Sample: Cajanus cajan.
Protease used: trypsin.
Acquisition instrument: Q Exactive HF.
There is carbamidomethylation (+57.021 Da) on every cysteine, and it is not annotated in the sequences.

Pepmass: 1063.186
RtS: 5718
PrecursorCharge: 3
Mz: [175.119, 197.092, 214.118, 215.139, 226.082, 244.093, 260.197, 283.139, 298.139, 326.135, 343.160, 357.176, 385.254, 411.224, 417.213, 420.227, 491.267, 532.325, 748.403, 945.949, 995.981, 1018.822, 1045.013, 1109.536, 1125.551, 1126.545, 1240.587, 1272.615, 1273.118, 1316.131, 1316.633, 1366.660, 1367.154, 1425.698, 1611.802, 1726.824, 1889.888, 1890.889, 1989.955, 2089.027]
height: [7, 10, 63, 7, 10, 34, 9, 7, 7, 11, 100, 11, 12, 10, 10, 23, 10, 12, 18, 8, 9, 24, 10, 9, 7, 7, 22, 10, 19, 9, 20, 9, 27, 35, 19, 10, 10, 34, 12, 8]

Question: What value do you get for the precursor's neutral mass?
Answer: By the relation M = (m/z − 1.00728) × 3, M is 3186.536 Da.

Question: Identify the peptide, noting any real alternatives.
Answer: VNEITSGNGVEVVYDSVGKDTFEGSLACLK, 0.99

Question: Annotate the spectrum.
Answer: [(260.197, "y_2 +LK"), (420.227, "y_3 +C"), (491.267, "y_4 +A"), (748.403, "y_7 +GSL"), (1125.551, "y_10 +TFE"), (1240.587, "y_11 +D"), (1425.698, "y_13 +GK"), (1611.802, "y_15 +SV"), (1726.824, "y_16 +D"), (1889.888, "y_17 +Y"), (1272.615, "y_24++"), (1316.131, "y_25++ +S"), (1366.660, "y_26++ +T"), (214.118, "b_2 +VN"), (343.160, "b_3 +E"), (197.092, "b_2-NH3"), (326.135, "b_3-NH3"), (215.139, "internal IT"), (226.082, "internal NE-H2O"), (244.093, "internal NE"), (357.176, "internal NEI"), (1126.545, "y_10 iso1"), (1273.118, "y_24++ iso1"), (1316.633, "y_25++ iso1"), (1367.154, "y_26++ iso1")]

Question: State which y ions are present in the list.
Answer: y2, y3, y4, y7, y10, y11, y13, y15, y16, y17, y24, y25 and y26.

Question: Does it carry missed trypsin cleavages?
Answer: The count is 1, after K19.

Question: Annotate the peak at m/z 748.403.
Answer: m/z 748.403 is assigned as y_7, that is, the last 7 residues (GSLACLK), charge 1+.

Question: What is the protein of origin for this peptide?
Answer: Probable quinone oxidoreductase (KK1_028210, A0A151S5F2), residues 201 to 230; it is shared, with other genes numbering 1.